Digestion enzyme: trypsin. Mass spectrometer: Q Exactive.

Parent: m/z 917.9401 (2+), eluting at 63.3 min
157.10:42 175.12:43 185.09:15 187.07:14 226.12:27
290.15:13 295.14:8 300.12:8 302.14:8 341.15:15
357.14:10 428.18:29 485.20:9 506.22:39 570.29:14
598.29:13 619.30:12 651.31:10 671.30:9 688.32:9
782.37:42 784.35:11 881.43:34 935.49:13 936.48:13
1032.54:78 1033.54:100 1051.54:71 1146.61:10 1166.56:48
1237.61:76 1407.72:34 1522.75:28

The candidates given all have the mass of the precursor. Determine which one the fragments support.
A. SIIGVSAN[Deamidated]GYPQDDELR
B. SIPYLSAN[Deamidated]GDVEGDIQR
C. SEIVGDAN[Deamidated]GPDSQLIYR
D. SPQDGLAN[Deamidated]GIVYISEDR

(D)

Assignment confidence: very high
Peaks accounted for: 157.10 a2 | 175.12 y1 | 185.09 b2 | 187.07 AN[Deamidated] internal | 226.12 PQ internal | 290.15 y2 | 295.14 b3-H2O | 341.15 PQD internal | 428.18 b4 | 485.20 b5 | 506.22 y4 | 570.29 a6 | 598.29 b6 | 619.30 y5 | 651.31 b7-H2O | 782.37 y6 | 784.35 b8 | 881.43 y7 | 1033.54 y9-H2O | 1051.54 y9 | 1166.56 y10 | 1237.61 y11 | 1407.72 y13 | 1522.75 y14